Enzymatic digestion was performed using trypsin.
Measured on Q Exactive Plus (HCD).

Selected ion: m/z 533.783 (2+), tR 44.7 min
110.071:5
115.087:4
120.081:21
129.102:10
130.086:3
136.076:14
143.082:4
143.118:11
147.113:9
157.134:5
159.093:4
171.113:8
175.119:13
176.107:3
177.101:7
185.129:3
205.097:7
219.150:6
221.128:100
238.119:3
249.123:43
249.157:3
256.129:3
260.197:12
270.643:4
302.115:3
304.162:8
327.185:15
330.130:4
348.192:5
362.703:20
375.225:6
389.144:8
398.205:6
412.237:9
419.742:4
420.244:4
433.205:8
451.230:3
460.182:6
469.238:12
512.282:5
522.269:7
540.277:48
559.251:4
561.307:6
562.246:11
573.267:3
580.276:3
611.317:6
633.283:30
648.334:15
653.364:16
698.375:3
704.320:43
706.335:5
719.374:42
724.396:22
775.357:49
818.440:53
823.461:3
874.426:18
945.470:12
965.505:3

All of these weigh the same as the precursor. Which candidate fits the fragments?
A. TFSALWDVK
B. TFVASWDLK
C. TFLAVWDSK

Selected: B, TFVASWDLK. Matched ions (b and y): 4 for A, 10 for B and 4 for C.

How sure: 0.99
Peak assignments: {"a2": 221.128, "y7": 818.440, "b2": 249.123, "y6": 719.374, "imm. F": 120.081, "y5": 648.334, "y2": 260.197, "y1-H2O": 129.102, "y1": 147.113, "internal SWD": 389.144, "y3": 375.225, "internal ASWD": 460.182, "y4": 561.307, "b3": 348.192, "imm. W": 159.093, "y1-NH3": 130.086, "y8": 965.505}